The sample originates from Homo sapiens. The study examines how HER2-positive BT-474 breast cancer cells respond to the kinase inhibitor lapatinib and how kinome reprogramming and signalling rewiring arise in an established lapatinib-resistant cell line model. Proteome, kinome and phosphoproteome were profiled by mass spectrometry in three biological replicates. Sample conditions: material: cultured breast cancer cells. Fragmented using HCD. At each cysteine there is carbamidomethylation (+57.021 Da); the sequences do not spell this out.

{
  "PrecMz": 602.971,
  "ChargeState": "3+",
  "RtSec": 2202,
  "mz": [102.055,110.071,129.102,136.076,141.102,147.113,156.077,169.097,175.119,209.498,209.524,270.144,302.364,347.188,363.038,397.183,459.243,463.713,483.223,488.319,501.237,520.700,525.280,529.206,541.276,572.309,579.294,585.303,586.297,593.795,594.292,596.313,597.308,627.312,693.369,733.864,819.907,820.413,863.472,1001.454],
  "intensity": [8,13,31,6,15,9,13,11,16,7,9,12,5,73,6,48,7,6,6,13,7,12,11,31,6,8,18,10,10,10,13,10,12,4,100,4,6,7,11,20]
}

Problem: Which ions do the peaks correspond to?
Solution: y1+ 156.077; y4+ 397.183; y5+ 525.280; y6+ 596.313; y7+ 693.369; y7++ 347.188; y9+ 863.472; y15++ 733.864; y17++ 819.907; b2+ 169.097; b3+ 270.144; b7+ 627.312; b11+ 1001.454; y6-NH3+ 579.294; a2+ 141.102; imm. E 102.055; imm. H 110.071; y17++ iso1 820.413

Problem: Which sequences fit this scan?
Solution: APTANTASTEGLPAKPGSH
Assignment confidence: 0.99
Competing matches: nothing close

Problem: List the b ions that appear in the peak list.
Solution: b2, b3, b7 and b11.